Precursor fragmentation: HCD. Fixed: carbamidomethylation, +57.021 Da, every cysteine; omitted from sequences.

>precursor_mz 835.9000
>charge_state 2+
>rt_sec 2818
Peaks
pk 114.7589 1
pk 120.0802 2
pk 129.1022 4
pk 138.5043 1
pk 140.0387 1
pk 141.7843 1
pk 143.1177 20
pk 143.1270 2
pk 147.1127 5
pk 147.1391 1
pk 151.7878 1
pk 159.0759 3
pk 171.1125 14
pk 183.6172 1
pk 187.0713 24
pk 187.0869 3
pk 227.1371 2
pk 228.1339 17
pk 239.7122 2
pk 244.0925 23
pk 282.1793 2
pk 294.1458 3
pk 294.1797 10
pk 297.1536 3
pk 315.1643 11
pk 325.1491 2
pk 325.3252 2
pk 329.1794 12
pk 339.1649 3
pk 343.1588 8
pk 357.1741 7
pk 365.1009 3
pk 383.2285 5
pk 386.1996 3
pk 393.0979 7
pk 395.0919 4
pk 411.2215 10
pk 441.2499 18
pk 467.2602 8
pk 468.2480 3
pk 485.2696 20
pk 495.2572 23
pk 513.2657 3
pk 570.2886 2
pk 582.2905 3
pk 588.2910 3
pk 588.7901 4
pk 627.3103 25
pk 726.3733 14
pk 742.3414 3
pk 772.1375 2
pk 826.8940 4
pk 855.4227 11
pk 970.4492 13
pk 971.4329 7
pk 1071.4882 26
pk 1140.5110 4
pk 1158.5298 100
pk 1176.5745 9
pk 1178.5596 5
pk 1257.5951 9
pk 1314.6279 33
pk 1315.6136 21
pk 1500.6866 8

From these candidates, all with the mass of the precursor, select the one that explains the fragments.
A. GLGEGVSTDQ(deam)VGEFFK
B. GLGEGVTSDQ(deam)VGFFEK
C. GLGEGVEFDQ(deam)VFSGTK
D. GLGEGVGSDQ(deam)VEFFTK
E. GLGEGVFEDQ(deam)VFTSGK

Select A (GLGEGVSTDQ(deam)VGEFFK). Number of matched b and y ions: 17 for A, 14 for B, 9 for C, 10 for D and 9 for E.

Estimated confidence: confident
Annotation: 147.1127 y1 | 294.1797 y2 | 441.2499 y3 | 570.2886 y4 | 627.3103 y5 | 726.3733 y6 | 855.4227 y7 | 970.4492 y8 | 1071.4882 y9 | 1158.5298 y10 | 1257.5951 y11 | 1314.6279 y12 | 1500.6866 y14 | 171.1125 b2 | 228.1339 b3 | 357.1741 b4 | 513.2657 b6 | 129.1022 y1-H2O | 1140.5110 y10-H2O | 742.3414 y14-NH3^2 | 339.1649 b4-H2O | 495.2572 b6-H2O | 582.2905 b7-H2O | 143.1177 a2 | 329.1794 a4 | 485.2696 a6 | 826.8940 prec-H2O^2 | 159.0759 internal GE-CO | 187.0713 internal GE | 244.0925 internal GEG | 343.1588 internal GEGV | 120.0802 Imm-F